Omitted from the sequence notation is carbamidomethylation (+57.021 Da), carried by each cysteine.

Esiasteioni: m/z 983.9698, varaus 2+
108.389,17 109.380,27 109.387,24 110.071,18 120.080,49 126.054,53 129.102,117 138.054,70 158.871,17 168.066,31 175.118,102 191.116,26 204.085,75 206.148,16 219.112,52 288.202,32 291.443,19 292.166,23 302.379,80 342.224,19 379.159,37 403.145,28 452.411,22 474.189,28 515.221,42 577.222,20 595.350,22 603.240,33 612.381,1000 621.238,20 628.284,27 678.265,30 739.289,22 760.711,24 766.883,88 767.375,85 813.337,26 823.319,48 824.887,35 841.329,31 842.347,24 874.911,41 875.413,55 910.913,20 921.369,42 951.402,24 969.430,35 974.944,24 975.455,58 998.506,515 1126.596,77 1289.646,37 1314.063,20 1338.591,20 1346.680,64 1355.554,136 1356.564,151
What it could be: no peptide assigned

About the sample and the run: Species in the dataset: Mus musculus and Rattus norvegicus. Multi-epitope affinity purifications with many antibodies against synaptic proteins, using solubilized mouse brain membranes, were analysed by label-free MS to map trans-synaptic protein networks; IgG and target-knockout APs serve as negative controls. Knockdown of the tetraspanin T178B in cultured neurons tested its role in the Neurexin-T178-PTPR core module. The sample: material: brain membrane fraction; treatment: none (input membranes); method: Q Exactive HF-X, HCD top25. Enzyme: trypsin. Fragmentation was done with HCD.